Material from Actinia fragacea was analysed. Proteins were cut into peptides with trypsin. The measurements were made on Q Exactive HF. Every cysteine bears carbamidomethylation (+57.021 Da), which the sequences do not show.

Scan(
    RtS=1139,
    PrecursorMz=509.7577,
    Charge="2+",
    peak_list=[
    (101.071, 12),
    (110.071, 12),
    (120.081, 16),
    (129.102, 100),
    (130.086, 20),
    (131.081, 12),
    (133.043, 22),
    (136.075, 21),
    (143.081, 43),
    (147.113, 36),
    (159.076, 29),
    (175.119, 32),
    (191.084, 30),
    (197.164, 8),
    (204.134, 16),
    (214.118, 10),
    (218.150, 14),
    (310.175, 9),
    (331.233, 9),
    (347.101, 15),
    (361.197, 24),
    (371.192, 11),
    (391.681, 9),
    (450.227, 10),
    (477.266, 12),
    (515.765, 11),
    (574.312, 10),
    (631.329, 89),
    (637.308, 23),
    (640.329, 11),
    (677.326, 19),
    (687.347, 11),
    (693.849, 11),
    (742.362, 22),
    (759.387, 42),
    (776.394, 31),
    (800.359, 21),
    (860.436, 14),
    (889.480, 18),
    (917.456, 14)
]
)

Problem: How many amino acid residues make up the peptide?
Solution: Length: 9 residues.

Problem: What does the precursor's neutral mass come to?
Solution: Applying (m/z − 1.00728) × 2 yields 1017.501 Da.

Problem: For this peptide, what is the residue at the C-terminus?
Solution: R (arginine).

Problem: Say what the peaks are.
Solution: [(101.071, "Q immonium"), (131.081, "a2+"), (159.076, "b2+"), (175.119, "y1+"), (361.197, "y2+"), (450.227, "y8-H2O++"), (574.312, "y4+"), (631.329, "y5+"), (742.362, "y6-NH3+"), (759.387, "y6+"), (860.436, "y7+"), (917.456, "y8+")]

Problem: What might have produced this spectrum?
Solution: TGTQGNVWR
Confidence in the match: very strong, 99%

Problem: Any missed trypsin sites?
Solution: None present.